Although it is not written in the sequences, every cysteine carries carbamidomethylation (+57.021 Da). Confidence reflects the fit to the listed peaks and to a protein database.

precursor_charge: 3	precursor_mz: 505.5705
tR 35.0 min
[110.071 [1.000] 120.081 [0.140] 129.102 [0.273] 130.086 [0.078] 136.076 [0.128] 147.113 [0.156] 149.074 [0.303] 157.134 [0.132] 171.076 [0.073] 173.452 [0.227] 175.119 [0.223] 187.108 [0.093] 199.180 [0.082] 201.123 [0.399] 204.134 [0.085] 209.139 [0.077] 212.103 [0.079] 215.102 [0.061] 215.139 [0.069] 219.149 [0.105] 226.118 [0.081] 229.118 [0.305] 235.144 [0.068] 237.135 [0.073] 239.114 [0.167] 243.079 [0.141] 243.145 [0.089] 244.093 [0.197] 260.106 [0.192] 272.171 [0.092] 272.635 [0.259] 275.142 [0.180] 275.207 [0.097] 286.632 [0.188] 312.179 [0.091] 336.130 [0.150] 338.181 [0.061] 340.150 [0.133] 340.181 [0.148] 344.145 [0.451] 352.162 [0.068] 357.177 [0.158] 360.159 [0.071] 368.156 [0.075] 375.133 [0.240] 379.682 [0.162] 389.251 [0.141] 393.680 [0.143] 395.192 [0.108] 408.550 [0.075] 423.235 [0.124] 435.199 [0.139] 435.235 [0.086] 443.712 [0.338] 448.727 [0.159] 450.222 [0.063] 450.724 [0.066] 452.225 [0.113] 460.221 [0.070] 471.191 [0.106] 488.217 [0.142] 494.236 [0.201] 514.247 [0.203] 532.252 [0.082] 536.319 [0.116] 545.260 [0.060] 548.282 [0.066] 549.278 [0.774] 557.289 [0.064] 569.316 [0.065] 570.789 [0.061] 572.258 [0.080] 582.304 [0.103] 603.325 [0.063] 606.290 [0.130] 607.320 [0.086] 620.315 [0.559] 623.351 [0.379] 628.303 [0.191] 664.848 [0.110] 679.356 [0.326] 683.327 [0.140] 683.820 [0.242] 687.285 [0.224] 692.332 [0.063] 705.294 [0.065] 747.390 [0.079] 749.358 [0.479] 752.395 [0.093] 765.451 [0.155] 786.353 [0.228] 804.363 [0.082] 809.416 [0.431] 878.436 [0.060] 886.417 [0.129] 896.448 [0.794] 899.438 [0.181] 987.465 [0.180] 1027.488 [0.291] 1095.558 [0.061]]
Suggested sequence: MQDLMSGESFNKK - confident
Formula: C63H103N17O22S2
Cleavages seen: 12 of 12
Source protein: Periplasmic protein (SMUL_0737, A0AA86AJU7)
Taxon: Sulfurospirillum multivorans
Residues the ladder does not order: none
Identified fragments: 896.45: y8, 809.42: y7, 623.35: y5, 1027.49: y9, 129.10: y1-H2O, 683.82: y12-NH3^2, 375.13: b3, 514.25: y9^2, 260.11: b2, 628.30: y11^2, 448.73: y8^2, 357.18: internal QDL, 147.11: y1, 488.22: b4, 243.08: b2-NH3, 389.25: y3, 683.33: y12-H2O^2, 120.08: immonium F, 536.32: y4, 471.19: b4-NH3, 275.21: y2, 752.40: y6, 312.18: y5^2, 130.09: y1-NH3, 360.16: internal DLM, 460.22: a4, 692.33: y12^2, 570.79: y10^2, 878.44: y8-H2O
Probably co-isolated: ESHVHDVIITHEAPNYR/4 at m/z 505.00, with 175.12: y1, 338.18: y2, 452.23: y3, 549.28: y4, 620.32: y5, 705.29: b6, 749.36: y6, 804.36: b7, 886.42: y7, 987.47: y8

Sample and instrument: The study's record names Sulfurospirillum multivorans and Sulfurospirillum cavolei NBRC 109482. Experimental condition: material: cells; extract: crude extract, short SDS gel cleanup. Protease used: trypsin. Spectra were acquired by HCD fragmentation; the instrument was Orbitrap Fusion.